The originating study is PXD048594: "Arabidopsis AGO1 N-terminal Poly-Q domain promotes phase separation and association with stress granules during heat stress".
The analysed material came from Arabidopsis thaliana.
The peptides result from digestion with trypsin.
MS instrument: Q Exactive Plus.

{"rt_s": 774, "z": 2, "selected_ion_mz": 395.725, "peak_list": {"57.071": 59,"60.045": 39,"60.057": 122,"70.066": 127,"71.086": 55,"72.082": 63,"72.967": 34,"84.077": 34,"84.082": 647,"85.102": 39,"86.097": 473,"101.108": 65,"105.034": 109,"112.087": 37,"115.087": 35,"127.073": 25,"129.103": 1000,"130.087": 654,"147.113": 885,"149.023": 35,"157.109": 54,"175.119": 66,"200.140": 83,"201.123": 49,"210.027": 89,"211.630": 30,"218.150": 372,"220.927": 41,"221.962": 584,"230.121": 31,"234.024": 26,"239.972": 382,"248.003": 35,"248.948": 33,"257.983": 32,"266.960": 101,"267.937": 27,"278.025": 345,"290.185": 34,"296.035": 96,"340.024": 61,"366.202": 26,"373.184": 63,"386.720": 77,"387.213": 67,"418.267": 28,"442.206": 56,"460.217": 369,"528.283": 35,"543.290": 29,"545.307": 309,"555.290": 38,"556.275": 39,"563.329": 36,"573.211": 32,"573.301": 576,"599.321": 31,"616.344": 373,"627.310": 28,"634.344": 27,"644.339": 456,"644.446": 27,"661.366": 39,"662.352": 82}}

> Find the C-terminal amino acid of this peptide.
The residue is lysine (K).

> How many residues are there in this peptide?
It has 7 residues.

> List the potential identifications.
RSESLAK
Match confidence: near certain

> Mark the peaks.
60.045 is immonium S, 84.082 is immonium K-NH3, 86.097 is immonium L/I, 101.108 is immonium K, 112.087 is immonium R-NH3, 129.103 is y1-H2O, 130.087 is y1-NH3, 147.113 is y1, 200.140 is y2-H2O, 201.123 is y2-NH3, 218.150 is y2, 373.184 is b3, 386.720 is precursor-H2O(2+), 387.213 is precursor-NH3(2+), 418.267 is y4, 442.206 is b4-H2O, 460.217 is b4, 545.307 is a5, 555.290 is b5-H2O, 556.275 is b5-NH3, 573.301 is b5, 616.344 is a6, 627.310 is b6-NH3, 634.344 is y6, 644.339 is b6

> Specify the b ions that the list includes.
b3, b4, b5 and b6.

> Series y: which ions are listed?
y1, y2, y4 and y6.